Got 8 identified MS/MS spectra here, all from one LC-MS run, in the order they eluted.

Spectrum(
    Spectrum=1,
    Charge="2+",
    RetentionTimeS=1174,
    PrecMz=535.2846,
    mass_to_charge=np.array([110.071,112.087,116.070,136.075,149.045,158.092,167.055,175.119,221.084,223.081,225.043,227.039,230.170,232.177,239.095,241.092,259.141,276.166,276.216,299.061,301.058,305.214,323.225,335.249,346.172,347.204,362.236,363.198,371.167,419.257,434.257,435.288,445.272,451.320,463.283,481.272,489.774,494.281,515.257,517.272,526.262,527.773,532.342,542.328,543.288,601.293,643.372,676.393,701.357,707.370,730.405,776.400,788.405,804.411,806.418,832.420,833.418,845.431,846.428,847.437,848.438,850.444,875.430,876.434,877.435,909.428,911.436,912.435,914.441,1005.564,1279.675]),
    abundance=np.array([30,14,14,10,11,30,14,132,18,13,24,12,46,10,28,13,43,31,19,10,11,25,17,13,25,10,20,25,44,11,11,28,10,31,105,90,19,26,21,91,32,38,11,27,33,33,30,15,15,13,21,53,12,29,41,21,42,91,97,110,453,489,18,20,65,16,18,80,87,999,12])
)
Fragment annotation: imm. R-NH3 (112.087); y1-NH3 (158.092); y1 (175.119); y2-NH3 (259.141); y2 (276.166); whole tag (305.214); y3-NH3 (346.172); b1 (362.236); y3 (363.198); a2 (435.288); b2-H2O (445.272); b2 (463.283); a3 (532.342); b3-H2O (542.328); y5-CH4SO (543.288); b4-CH4SO (643.372); b4 (707.370); b5-CH4SO (730.405); b6-H2O (877.435)
Proposed sequence: [TMTpro]-GTPM[Oxidation]STR
Reliability: fairly high, 90%
Next best: none
Calculated mass: 1068.5558 Da
Share of listed intensity explained: 16%
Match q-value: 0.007
Protein match: Nuclear pore complex protein Nup133 (Nup133, Q8R0G9)
Protein positions: 630-636
Residues the ladder does not order: P3-M4

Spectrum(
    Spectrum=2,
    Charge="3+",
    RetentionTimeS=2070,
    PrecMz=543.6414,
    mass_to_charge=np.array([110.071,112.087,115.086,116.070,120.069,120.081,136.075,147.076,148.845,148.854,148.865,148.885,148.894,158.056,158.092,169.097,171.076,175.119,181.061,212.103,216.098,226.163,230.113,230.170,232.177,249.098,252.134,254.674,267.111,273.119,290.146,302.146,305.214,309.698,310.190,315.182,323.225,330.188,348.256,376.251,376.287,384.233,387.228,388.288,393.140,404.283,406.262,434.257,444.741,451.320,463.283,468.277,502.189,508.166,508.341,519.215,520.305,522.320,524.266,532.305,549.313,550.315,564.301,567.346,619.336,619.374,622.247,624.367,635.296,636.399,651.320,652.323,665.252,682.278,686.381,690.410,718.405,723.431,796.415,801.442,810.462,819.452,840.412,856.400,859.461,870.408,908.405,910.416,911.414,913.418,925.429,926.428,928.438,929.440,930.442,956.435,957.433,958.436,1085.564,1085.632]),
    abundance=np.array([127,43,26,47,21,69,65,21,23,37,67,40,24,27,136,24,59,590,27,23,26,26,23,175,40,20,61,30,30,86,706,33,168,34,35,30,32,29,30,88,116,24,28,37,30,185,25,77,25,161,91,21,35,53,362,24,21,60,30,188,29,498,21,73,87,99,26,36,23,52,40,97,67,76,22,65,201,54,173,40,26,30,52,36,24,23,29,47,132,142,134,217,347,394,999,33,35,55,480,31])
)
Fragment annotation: y1^2+ (226.163); y2^2+ (254.674); internal SQG (273.119); whole tag (305.214); y3-NH3^2+ (310.190); a1 (348.256); b1 (376.251); y1 (451.320); b2 (463.283); y2 (508.341); a3 (522.320); b3-H2O (532.305); b3 (550.315); y3-NH3 (619.374); y3 (636.399); a5 (690.410); b5 (718.405); y4 (723.431); b6-H2O (801.442); y5 (810.462); b6 (819.452)
Proposed sequence: [TMTpro]-ASSPATSSQGK[TMTpro]
Reliability: high, 99%
Next best: none
Calculated mass: 1627.9026 Da
Share of listed intensity explained: 24%
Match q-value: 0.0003
Protein match: Ribosome-binding protein 1 (Rrbp1, Q99PL5)
Protein positions: 189-199
Residues the ladder does not order: P4-A5
Likely also present: [TMTpro]-VYGGDDR/2 at m/z 543.28, with y1 (175.119); y2 (290.146); y5 (519.215); b2 (567.346); b3 (624.367); y6 (682.278); b5 (796.415)

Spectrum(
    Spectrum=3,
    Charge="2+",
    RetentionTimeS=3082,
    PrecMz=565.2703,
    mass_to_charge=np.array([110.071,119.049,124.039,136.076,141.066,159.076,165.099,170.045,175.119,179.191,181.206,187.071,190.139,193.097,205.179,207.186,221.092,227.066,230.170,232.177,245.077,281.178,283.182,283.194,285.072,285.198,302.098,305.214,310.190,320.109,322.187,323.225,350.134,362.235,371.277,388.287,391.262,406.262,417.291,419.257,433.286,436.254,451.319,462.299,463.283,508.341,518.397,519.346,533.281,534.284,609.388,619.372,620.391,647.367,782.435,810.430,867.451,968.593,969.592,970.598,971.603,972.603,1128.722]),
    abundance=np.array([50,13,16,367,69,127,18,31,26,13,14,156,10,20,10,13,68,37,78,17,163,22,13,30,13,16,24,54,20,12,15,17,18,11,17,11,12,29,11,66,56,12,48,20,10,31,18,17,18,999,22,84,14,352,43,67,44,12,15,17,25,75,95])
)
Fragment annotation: imm. Y (136.076); internal GE-CO (159.076); internal GE (187.071); internal YG-CO (193.097); internal YG (221.092); y2-H2O (245.077); y3-H2O (302.098); whole tag (305.214); y3 (320.109); internal YGE (350.134); a1 (391.262); b1 (419.257); b2 (534.284); a3 (619.372); b3 (647.367); a4 (782.435); b4 (810.430); b5 (867.451)
Proposed sequence: [TMTpro]-NDIYGED
Reliability: fairly high, 85%
Next best: none of these - very low, 15%
Calculated mass: 1128.5260 Da
Share of listed intensity explained: 70%
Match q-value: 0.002
Protein match: Rab GDP dissociation inhibitor beta (Gdi2, Q61598)
Protein positions: 439-445
Residues the ladder does not order: E6-D7

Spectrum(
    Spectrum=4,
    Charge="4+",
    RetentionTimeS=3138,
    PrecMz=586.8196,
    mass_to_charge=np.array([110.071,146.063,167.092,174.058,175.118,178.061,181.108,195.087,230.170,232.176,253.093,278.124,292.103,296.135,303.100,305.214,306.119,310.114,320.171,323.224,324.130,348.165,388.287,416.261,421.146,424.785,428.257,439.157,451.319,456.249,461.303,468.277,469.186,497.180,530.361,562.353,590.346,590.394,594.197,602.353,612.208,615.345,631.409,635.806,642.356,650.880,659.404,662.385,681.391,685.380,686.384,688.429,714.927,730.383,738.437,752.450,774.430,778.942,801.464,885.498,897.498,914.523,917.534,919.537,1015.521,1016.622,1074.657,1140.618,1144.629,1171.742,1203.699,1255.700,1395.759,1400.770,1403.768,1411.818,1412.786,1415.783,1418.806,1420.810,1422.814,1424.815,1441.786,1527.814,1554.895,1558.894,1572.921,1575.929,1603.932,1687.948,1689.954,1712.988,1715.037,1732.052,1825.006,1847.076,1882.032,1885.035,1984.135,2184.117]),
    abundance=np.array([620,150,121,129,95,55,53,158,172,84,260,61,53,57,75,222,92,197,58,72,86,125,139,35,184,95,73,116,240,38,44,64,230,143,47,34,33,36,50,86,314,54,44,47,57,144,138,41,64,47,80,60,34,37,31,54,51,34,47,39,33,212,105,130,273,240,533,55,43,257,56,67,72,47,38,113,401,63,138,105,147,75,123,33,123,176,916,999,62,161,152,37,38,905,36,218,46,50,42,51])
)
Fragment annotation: imm. H (110.071); a1 (146.063); b1 (174.058); b2 (303.100); whole tag (305.214); internal EGH-H2O (306.119); internal GHD (310.114); internal EGH (324.130); y4^2+ (424.785); internal EGHD (439.157); y1 (451.319); a4 (469.186); b4 (497.180); y2-NH3 (590.394); b5-H2O (594.197); y7^2+ (602.353); b5 (612.208); b8^2+ (635.806); internal PK[TMTpro]E (659.404); y11^3+ (662.385); y12^3+ (681.391); internal DPK[TMTpro]E (774.430); internal PK[TMTpro]EPE (885.498); y6 (1074.657); y7 (1203.699); y9-H2O (1715.037)
Proposed sequence: [Acetyl]-MEGHDPK[TMTpro]EPEQLRK[TMTpro]
Reliability: high, 99%
Next best: none
Calculated mass: 2343.2502 Da
Share of listed intensity explained: 29%
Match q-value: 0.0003
Protein match: Heterogeneous nuclear ribonucleoprotein A3 (Gm6793, B2RXM2)
Protein positions: 1-14
Residues the ladder does not order: P6-K7, P9-E10, Q11-R13

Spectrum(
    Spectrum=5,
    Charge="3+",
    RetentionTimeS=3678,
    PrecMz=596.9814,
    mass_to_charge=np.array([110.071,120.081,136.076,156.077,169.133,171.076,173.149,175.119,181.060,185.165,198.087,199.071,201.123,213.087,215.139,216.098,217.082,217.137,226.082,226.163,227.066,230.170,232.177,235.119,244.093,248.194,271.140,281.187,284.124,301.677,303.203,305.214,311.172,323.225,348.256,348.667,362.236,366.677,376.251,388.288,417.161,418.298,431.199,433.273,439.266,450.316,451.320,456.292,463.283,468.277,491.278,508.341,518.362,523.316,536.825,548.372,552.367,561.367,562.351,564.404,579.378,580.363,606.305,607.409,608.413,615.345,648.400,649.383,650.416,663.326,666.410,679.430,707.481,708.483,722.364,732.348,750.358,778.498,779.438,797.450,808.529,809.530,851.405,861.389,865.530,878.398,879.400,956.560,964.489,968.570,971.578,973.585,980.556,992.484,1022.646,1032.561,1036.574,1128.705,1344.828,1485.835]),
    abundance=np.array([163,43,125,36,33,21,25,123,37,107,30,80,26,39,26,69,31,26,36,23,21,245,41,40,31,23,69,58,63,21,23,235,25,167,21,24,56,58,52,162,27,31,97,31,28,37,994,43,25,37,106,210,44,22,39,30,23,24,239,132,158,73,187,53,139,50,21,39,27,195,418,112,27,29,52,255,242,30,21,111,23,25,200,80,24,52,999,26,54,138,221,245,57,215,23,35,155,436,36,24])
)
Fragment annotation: internal SQ-H2O (198.087); internal SE-H2O (199.071); internal SQ (216.098); internal SE (217.082); y1^2+ (226.163); whole tag (305.214); b1 (362.236); y1 (451.320); a2 (463.283); b2 (491.278); y2-H2O (561.367); y2-NH3 (562.351); y2 (579.378); b3 (606.305); y3-H2O (648.400); y3-NH3 (649.383); b4 (663.326); y3 (666.410); a5 (722.364); b5-H2O (732.348); b5 (750.358); y4-H2O (779.438); y4 (797.450); a6 (851.405); b6-H2O (861.389); b6 (879.400); a7 (964.489); b7 (992.484)
Proposed sequence: [TMTpro]-GEDGSELMSQK[TMTpro]
Reliability: high, 99%
Next best: none
Calculated mass: 1787.9221 Da
Share of listed intensity explained: 51%
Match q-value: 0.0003
Protein match: Nuclear transcription factor, X-box binding-like 1 (Nfxl1, E9Q8I7)
Protein positions: 80-90
Residues the ladder does not order: none

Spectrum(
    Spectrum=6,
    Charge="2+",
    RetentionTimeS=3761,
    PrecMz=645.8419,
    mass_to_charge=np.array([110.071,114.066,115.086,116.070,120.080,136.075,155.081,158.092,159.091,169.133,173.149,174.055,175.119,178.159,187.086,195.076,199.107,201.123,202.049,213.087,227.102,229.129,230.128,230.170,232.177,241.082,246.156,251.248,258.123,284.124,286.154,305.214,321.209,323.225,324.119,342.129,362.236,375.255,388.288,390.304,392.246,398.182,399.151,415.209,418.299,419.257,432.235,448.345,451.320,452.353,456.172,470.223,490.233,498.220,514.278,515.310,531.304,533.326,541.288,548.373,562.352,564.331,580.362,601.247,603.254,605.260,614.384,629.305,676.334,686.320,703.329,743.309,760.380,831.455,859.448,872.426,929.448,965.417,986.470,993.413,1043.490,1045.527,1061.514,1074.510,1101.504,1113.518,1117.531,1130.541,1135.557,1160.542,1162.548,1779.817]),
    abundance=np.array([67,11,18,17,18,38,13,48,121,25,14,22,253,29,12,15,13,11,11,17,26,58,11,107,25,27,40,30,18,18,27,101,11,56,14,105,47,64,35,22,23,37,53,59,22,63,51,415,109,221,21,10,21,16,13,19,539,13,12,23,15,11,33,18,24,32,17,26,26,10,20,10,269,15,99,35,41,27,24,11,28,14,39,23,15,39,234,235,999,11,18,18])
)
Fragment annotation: y1-NH3 (158.092); imm. W (159.091); y1 (175.119); y2-NH3 (229.129); y2 (246.156); internal GPE (284.124); whole tag (305.214); internal PED-H2O (324.119); internal PED (342.129); b1 (362.236); internal GPED (399.151); y3-NH3 (415.209); b2 (419.257); y3 (432.235); y4-NH3 (514.278); y4 (531.304); y5-NH3 (629.305); b5 (760.380); a6 (831.455); b6 (859.448); y7 (872.426); y8 (929.448); b7 (1045.527)
Proposed sequence: [TMTpro]-GGPEDVWAR
Reliability: high, 99%
Next best: none
Calculated mass: 1289.6689 Da
Share of listed intensity explained: 36%
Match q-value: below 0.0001
Protein match: Beta-1,3-galactosyltransferase 6 (B3galt6, Q91Z92)
Protein positions: 81-89
Residues the ladder does not order: P3-D5

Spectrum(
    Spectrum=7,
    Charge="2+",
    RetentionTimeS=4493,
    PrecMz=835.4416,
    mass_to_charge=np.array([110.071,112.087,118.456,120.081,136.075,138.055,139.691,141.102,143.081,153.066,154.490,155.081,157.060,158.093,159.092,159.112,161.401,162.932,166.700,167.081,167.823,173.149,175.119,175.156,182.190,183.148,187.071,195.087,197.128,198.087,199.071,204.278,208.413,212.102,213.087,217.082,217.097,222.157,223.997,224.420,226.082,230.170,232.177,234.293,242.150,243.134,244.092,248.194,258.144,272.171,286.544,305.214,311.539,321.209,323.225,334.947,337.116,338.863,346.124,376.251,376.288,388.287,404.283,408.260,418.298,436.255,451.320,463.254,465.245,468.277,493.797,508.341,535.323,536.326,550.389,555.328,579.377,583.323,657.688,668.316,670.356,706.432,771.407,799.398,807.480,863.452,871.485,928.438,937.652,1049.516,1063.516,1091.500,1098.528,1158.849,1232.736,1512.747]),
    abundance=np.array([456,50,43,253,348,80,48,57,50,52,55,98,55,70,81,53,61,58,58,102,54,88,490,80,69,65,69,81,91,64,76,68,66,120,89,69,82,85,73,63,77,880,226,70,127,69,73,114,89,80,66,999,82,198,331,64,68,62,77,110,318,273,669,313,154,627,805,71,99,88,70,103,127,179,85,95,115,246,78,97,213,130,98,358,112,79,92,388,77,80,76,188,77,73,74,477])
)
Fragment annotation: imm. F (120.081); imm. Y (136.075); whole tag (305.214); internal SEE (346.124); a1 (408.260); b1 (436.255); y1 (451.320); a2 (555.328); y2 (579.377); b2 (583.323); b3 (670.356); a4 (771.407); b4 (799.398); y4 (871.485); b5 (928.438); b6 (1091.500)
Proposed sequence: [TMTpro]-MFSEEYQK[TMTpro]
Reliability: high, 99%
Next best: none
Calculated mass: 1668.8678 Da
Share of listed intensity explained: 34%
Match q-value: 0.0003
Protein match: Beta-glucuronidase (Gusb, P12265)
Protein positions: 552-559
Residues the ladder does not order: none

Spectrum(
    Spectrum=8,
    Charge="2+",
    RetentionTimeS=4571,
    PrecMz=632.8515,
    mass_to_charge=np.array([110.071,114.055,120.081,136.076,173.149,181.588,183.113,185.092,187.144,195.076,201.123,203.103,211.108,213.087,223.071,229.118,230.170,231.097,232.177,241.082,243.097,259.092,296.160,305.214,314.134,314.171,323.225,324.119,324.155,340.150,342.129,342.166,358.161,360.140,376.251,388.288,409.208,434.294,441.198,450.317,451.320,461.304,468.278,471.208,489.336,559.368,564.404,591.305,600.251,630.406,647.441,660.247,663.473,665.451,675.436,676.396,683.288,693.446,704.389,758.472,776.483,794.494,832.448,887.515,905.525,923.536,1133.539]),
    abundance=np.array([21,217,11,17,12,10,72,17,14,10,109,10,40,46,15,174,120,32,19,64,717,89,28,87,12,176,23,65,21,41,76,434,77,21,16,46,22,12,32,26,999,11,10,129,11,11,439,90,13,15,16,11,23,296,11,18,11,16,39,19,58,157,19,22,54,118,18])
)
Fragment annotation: b1 (114.055); internal EV-CO (201.123); internal ET-CO (203.103); internal EV-H2O (211.108); internal ET-H2O (213.087); internal EV (229.118); internal ET (231.097); internal EE-H2O (241.082); b2 (243.097); internal EE (259.092); whole tag (305.214); a3 (314.171); b3-H2O (324.155); internal EVE-H2O (340.150); internal EET-H2O (342.129); b3 (342.166); internal EVE (358.161); internal EET (360.140); y1-NH3 (434.294); y1 (451.320); b4 (471.208); y2 (564.404); b5 (600.251); y3-H2O (647.441); y3 (665.451); b6-H2O (683.288); y4-H2O (776.483); y4 (794.494); y5-H2O (905.525); y5 (923.536)
Proposed sequence: [Acetyl]-AEVEETLK[TMTpro]
Reliability: high, 99%
Next best: none
Calculated mass: 1263.6883 Da
Share of listed intensity explained: 83%
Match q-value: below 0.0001
Protein match: Dynein light chain roadblock-type 1 (Dynlrb1, P62627)
Protein positions: 2-9
Residues the ladder does not order: none

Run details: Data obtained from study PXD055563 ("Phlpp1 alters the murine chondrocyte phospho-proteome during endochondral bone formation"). Origin (species): Mus musculus. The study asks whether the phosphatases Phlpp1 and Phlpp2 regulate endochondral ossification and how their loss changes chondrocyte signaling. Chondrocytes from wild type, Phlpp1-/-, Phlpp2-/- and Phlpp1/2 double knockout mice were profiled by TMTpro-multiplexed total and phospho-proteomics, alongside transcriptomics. Recorded for this sample: material: chondrocytes; extract: total protein (unenriched); fraction: 06. The protein sample was treated with trypsin for digestion. Instrument of acquisition: Orbitrap Fusion Lumos.